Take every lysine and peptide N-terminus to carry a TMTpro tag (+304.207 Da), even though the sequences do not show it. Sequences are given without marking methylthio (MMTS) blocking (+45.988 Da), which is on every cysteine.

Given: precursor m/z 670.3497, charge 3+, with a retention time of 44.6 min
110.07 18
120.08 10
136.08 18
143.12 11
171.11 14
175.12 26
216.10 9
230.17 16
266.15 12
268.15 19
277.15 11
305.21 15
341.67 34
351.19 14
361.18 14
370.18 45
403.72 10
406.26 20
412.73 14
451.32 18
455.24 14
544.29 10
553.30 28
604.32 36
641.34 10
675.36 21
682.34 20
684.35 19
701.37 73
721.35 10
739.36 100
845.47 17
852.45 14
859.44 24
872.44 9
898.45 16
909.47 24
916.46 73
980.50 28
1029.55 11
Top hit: TM(+15.99)EGIGAIGGTPPAFNR (near certain, 99%)
Modified residues: oxidation on M2; Intensity explained: 71%; Backbone bonds with an ion: 12 of 16; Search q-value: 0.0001; From protein: Non-POU domain-containing octamer-binding protein (NONO, Q15233); Residues: 440-456; Protein's organism: Homo sapiens; Specificity: one end was not made by the enzyme
Peak labels: {"imm(F)": 120.08, "internal-GI-CO": 143.12, "internal-GI": 171.11, "y1": 175.12, "internal-GGT": 216.10, "internal-PPA": 266.15, "tag ion": 305.21, "y6 2+": 351.19, "b1": 406.26, "b2": 553.30, "y5": 604.32, "b4-CH4SO": 675.36, "b3": 682.34, "y6-NH3": 684.35, "y6": 701.37, "b4-H2O": 721.35, "b4": 739.36, "b6-CH4SO": 845.47, "b5": 852.45, "y8": 859.44, "y9-H2O": 898.45, "b6": 909.47, "y9": 916.46, "b7": 980.50, "y10": 1029.55}

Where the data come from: The sample material stems from Homo sapiens. Experimental condition: strain: LNCaP; material: nuclear lysate. The peptides result from digestion with trypsin. The instrument was Orbitrap Exploris 480, and the fragmentation method was HCD.